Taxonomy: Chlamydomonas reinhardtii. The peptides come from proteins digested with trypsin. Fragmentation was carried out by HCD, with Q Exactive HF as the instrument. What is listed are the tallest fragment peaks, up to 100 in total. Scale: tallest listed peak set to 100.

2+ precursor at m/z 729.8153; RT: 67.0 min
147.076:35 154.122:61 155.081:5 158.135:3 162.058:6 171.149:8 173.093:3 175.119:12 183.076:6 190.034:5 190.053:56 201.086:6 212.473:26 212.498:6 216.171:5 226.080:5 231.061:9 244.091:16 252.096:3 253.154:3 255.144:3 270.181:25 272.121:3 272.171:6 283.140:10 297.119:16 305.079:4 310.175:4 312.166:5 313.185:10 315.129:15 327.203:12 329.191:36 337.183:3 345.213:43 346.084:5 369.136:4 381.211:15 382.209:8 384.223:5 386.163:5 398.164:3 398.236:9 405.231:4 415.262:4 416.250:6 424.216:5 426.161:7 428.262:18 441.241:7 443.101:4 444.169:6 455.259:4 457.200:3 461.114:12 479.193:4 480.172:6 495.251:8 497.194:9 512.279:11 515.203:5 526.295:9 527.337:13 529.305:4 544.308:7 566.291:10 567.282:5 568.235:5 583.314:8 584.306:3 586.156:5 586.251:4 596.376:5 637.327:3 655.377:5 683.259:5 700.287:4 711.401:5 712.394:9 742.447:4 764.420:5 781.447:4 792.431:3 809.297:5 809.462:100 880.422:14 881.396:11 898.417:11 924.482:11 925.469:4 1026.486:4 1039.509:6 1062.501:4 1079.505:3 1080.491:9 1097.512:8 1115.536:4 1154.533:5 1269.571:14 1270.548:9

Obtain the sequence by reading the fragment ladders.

The 2+ precursor ion, m/z 729.8153, has neutral mass 1457.616 Da.

y series, read from the C-terminus, starting from water plus a proton (19.018):
y1 175.119: +156.101 = R
y2 272.171: +97.052 = P
y3 329.191: +57.020 = G
y4 428.262: +99.071 = V
y5 527.337: +99.075 = V
y6 655.377: +128.040 = Q
y8 809.462: +154.085 = maybe G + P; order not shown
y9 924.482: +115.020 = D
y10 1039.509: +115.027 = D
y11 1154.533: +115.024 = D
y12 1269.571: +115.038 = D
Subtracting the last y ion from MH+: 189.05 = M(+15.99) with the terminal +42.01

Start at 1.007 (a proton) and follow the b series from the N-terminus:
b1 190.053: +189.046 = M(+15.99) with the terminal +42.01
b2 305.079: +115.026 = D

Together the steps give [Acetyl]-M[Oxidation]DDDD<154.085>QVVGPR, with each open stretch written as its mass.

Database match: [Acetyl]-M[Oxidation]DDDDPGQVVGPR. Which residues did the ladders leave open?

The gap of 154.085 is PG, calculated 154.074.
Peptide mass: 1457.609 Da (calculated).

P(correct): 0.99
Identified fragments: y1 175.119 | y2 272.171 | y3 329.191 | y4 428.262 | y5 527.337 | y6 655.377 | y8 809.462 | y8²⁺ 405.231 | y9 924.482 | y10 1039.509 | y11 1154.533 | y12 1269.571 | b1 190.053 | b2 305.079 | y2-NH3 255.144 | y3-NH3 312.166 | y8-NH3 792.431 | b5-CH4SO 586.156 | a1 162.058 | int(PGQ) 283.140 | int(QVV) 327.203 | int(PGQV) 382.209 | int(GQVV) 384.223 | int(DPGQ) 398.164 | int(DDDD) 461.114